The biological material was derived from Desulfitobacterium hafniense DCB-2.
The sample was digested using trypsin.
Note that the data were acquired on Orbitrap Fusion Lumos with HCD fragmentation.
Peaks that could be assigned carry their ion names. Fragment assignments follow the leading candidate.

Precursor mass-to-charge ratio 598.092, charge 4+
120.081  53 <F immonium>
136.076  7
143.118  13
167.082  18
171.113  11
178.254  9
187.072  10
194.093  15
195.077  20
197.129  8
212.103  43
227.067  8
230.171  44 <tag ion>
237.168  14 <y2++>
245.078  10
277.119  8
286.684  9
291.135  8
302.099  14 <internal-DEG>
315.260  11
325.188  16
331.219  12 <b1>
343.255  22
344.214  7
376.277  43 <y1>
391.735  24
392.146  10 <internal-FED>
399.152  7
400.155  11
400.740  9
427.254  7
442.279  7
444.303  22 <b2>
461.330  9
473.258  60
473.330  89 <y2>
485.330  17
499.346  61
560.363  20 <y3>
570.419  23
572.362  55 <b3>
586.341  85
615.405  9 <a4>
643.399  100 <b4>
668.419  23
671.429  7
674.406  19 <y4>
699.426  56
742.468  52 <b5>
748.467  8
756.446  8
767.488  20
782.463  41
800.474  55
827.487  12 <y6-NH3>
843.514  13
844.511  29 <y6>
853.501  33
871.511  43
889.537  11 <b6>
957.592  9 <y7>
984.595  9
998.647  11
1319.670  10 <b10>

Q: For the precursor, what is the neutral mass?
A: A neutral mass of 2388.339 Da follows from (m/z − 1.00728) × 4.

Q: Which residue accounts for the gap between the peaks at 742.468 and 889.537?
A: A gap of 147.069 fits phenylalanine (F), residue mass 147.068.

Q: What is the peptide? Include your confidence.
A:
  [TMT6plex]-TLQAVFEDEGLIGLNSPK[TMT6plex] [secure, 99%]